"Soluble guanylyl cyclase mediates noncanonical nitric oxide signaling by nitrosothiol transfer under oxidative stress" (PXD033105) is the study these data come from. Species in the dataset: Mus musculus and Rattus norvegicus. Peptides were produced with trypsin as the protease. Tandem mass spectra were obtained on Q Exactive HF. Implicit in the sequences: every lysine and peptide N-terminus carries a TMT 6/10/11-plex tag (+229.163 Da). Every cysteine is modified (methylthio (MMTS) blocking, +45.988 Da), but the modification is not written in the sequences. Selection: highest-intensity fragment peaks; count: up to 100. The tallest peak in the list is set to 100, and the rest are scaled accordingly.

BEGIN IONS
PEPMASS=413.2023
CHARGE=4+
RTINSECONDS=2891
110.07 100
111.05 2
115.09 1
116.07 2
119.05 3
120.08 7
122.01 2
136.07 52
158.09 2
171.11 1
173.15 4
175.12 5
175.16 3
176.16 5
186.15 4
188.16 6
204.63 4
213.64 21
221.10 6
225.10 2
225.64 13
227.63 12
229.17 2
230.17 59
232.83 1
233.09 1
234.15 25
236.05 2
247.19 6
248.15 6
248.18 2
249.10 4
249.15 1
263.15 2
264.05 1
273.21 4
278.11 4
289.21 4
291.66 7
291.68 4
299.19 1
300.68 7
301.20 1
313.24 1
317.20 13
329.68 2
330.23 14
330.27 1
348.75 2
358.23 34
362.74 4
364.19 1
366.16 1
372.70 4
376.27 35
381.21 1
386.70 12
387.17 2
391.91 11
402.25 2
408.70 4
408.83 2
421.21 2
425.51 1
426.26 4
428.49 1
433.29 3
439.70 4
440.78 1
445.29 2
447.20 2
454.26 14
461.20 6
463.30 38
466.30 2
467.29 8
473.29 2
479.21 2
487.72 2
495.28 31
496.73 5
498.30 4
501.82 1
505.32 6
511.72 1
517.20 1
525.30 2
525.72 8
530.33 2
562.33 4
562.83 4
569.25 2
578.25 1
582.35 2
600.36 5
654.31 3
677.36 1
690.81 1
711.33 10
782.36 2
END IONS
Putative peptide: QHYNCEHSK 99%
Intensity explained: 62%
Bonds covered: 8 of 8
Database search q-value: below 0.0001
Neutral mass: 1648.780 Da
Residues whose order the peaks leave open: none
Fragment ions: 110.07 [Imm-H]; 136.07 [Imm-Y]; 225.10 [int HS]; 230.17 [intact tag]; 236.05 [int NC-28]; 248.15 [b2^2+]; 264.05 [int NC]; 278.11 [int YN]; 291.68 [y3-18^2+]; 300.68 [y3^2+]; 329.68 [b3^2+]; 330.23 [a1]; 358.23 [b1]; 376.27 [y1]; 386.70 [b4^2+]; 408.70 [parent-18^4+]; 425.51 [b8^3+]; 439.70 [y5^2+]; 445.29 [y2-18]; 461.20 [b5^2+]; 463.30 [y2]; 467.29 [a2]; 487.72 [y6-18^2+]; 495.28 [b2]; 496.73 [y6^2+]; 517.20 [b6-17^2+]; 525.72 [b6^2+]; 569.25 [y7-18^2+]; 578.25 [y7^2+]; 582.35 [y3-18]; 600.36 [y3]